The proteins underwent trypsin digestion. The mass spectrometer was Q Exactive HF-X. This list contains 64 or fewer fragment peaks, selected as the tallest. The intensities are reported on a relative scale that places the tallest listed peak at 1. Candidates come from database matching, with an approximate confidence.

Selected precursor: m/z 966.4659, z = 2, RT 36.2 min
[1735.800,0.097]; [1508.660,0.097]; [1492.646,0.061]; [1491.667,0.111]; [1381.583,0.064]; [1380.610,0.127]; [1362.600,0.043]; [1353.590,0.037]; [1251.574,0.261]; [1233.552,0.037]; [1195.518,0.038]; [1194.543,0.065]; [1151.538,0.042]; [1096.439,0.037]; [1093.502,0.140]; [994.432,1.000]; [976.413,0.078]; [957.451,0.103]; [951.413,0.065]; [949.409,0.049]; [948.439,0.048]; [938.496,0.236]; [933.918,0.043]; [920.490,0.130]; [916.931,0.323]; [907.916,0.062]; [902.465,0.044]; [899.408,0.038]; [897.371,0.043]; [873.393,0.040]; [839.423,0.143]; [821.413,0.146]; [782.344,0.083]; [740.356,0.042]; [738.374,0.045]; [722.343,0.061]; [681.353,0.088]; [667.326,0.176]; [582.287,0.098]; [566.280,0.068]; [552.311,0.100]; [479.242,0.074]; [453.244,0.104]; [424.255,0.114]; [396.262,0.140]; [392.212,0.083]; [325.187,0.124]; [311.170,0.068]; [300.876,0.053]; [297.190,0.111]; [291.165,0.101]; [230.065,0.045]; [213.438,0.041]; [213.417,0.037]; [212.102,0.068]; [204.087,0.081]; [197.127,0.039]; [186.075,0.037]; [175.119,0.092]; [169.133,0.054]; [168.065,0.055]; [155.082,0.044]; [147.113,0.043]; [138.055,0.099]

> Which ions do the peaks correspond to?
147.113	y1 +K
291.165	y3 +SG
392.212	y4 +T
479.242	y5 +S
566.280	y6 +S
667.326	y7 +T
782.344	y8 +N(+0.98)
897.371	y9 +D
994.432	y10 +P
1093.502	y11 +V
1194.543	y12 +T
1251.574	y13 +G
1380.610	y14 +E
1508.660	y15 +Q
1735.800	y18 +GGI
916.931	y19(2+) +P
197.127	b2 +VP
311.170	b4 +GG
424.255	b5 +I
552.311	b6 +Q
681.353	b7 +E
738.374	b8 +G
839.423	b9 +T
938.496	b10 +V
976.413	y10-H2O
1233.552	y13-H2O
1362.600	y14-H2O
1491.667	y15-NH3
907.916	y19-H2O(2+)
821.413	b9-H2O
920.490	b10-H2O
169.133	a2
396.262	a5
957.451	precursor-H2O(2+)
155.082	internal PG
212.102	internal PGG
325.187	internal PGGI
453.244	internal PGGIQ
582.287	internal PGGIQE

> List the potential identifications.
VPGGIQEGTVPDN(+0.98)TSSTSGK (0.99)

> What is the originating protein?
Tumor necrosis factor receptor superfamily member 21 (Tnfrsf21, A0A9J7EUI4), residues 303 to 322; it is shared, with other genes numbering 1.

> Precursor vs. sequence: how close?
Expected m/z 966.4633; deviation +2.7 ppm.

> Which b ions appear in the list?
b2, b4, b5, b6, b7, b8, b9 and b10.